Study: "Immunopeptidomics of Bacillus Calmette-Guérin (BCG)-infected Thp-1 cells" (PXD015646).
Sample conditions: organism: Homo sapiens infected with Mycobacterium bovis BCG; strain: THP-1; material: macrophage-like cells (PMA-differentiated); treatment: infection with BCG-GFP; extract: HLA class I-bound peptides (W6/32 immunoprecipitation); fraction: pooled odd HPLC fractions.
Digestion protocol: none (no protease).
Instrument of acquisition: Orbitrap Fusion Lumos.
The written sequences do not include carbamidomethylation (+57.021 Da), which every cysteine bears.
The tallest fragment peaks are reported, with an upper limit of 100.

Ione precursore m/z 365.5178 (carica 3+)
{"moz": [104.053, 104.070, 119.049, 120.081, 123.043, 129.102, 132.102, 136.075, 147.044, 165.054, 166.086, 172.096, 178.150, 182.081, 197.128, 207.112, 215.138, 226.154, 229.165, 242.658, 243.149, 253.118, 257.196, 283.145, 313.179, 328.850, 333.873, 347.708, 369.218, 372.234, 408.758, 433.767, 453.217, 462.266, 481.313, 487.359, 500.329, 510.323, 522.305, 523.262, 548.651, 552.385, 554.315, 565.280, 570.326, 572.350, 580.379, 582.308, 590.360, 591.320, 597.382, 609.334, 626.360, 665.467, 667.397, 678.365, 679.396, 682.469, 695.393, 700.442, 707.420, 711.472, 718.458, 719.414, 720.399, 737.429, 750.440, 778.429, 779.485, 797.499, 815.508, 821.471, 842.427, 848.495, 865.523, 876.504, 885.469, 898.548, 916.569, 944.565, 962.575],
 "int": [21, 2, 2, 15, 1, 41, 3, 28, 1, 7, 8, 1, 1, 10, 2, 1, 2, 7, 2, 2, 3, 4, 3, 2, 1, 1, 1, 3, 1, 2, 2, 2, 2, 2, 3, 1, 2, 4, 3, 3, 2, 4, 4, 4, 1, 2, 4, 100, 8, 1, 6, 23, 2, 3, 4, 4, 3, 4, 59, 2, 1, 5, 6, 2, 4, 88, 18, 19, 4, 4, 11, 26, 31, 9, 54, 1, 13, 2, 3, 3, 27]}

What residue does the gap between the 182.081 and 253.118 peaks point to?
Gap of 71.037 observed, consistent with residue mass 71.037 for alanine (A).

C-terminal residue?
Tyrosine, i.e. Y.

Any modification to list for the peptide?
Yes, specifically oxidation on M7.

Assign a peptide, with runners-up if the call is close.
RPRGDLM(ox)AY
P(correct): 0.95
Lower-ranked matches: none

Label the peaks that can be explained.
182.081	y1
253.118	y2
582.308	b5
695.393	b6
842.427	b7
565.280	b5-NH3
283.145	b5-NH3²⁺
678.365	b6-NH3
778.429	b7-CH4SO
554.315	a5
667.397	a6
104.053	imm. M
136.075	imm. Y